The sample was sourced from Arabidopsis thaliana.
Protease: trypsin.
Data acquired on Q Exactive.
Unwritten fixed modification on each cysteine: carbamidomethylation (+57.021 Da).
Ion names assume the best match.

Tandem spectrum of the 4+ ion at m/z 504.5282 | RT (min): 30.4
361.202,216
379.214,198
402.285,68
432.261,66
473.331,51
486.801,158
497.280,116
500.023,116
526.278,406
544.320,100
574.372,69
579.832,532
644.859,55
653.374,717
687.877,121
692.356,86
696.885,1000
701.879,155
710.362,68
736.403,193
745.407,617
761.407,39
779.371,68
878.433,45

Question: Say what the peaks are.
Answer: 402.285: y3 +VKR; 574.372: y5 +TA; 486.801: y8^2 +RLE; 544.320: y9^2 +D; 579.832: y10^2 +A; 653.374: y11^2 +F; 696.885: y12^2 +S; 745.407: y13^2 +P; 497.280: y13^3; 379.214: b3 +HLQ; 526.278: b4 +F; 710.362: b6 +PS; 644.859: y11-17^2; 687.877: y12-18^2; 736.403: y13-18^2; 361.202: b3-18; 692.356: b6-18; 500.023: prec-18^4

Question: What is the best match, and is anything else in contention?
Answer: HLQFPSFADRLETAVKR [0.99]

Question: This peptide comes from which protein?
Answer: Isocitrate dehydrogenase [NAD] regulatory subunit 2, mitochondrial (IDH2, P93032), residues 321 to 337 (not unique: other genes encoding it, 1).

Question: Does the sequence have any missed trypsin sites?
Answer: Cleavage was missed after R10 and K16, for a total of 2.

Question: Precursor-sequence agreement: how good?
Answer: The expected m/z is 504.5260, making the error +4.4 ppm.